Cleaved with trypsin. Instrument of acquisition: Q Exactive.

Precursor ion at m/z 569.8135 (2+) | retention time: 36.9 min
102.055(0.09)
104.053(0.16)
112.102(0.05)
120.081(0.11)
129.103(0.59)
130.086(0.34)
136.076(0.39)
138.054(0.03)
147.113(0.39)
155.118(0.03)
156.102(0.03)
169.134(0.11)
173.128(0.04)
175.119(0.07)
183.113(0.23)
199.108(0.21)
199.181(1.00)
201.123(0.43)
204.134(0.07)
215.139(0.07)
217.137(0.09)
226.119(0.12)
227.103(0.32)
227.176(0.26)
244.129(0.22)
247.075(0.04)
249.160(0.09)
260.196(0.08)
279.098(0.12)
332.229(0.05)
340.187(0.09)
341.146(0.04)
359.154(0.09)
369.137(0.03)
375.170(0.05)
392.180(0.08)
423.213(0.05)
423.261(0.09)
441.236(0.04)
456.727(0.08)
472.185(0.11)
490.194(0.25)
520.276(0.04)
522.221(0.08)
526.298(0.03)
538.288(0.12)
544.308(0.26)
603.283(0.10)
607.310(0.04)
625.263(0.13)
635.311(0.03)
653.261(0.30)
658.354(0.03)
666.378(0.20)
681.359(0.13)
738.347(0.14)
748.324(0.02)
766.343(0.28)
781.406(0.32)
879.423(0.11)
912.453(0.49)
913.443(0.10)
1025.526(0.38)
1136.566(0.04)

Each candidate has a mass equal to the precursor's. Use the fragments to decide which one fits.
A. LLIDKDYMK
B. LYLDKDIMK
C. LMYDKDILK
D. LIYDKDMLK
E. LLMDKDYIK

Option E. The b and y ions that match come to 5 for A, 2 for B, 5 for C, 7 for D and 11 for E.

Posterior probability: 99%
Explained peaks:
147.113 y1
260.196 y2
423.261 y3
538.288 y4
666.378 y5
781.406 y6
912.453 y7
456.727 y7 2+
1025.526 y8
227.176 b2
879.423 b7
129.103 y1-H2O
130.086 y1-NH3
520.276 y4-H2O
199.181 a2
244.129 internal DK
247.075 internal MD
279.098 internal DY
359.154 internal DKD
375.170 internal MDK
392.180 internal DYI
490.194 internal MDKD
522.221 internal DKDY
104.053 imm. M
136.076 imm. Y